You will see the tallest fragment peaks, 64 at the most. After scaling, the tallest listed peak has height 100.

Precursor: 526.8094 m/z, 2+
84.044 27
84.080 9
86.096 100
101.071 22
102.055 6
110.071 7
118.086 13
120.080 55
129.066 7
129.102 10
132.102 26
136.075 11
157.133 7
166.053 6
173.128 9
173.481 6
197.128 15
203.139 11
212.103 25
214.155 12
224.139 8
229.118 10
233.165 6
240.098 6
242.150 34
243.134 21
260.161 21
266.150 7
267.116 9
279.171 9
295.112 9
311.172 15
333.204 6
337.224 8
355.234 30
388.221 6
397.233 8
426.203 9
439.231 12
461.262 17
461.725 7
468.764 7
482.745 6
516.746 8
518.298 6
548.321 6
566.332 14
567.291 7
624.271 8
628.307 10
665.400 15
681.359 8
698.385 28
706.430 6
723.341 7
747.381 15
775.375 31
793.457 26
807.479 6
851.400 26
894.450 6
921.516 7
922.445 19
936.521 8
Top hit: QLIPNVQQL 99%
Calculated mass: 1051.6026 Da; Precursor error: +1.6 ppm; Intensity explained: 52%; Cleavages seen: 6 of 8; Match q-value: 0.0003; Observed mass: 1051.604 Da
Fragment ions:
mz,ion
132.102,y1
260.161,y2
388.221,y3
698.385,y6
242.150,b2
355.234,b3
566.332,b5
665.400,b6
793.457,b7
921.516,b8
243.134,y2-NH3
681.359,y6-NH3
224.139,b2-H2O
337.224,b3-H2O
548.321,b5-H2O
101.071,a1
214.155,a2
518.298,p-NH3(2+)
212.103,internal-PN
311.172,internal-PNV
439.231,internal-PNVQ
567.291,internal-PNVQQ
84.044,imm Q-NH3
86.096,imm L/I
Another precursor seems to contribute: FLKGFLTEV (2+), giving y1 118.086, y4 461.262, b6 706.430, b7 807.479, b8 936.521

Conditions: The sample is from Homo sapiens. The sample: run type: fraction series; strain: SK-N-MC expressing HLA-A*02:01; material: cells; health: Ewing sarcoma; treatment: interferon gamma; dose: 100 IU/mL; time: 24 h; extract: HLA class I peptides (bb7.2 immunoprecipitation); fraction: 2. No protease digestion was performed before the peptides were measured. Fragmentation was carried out by HCD, with Orbitrap Fusion as the instrument.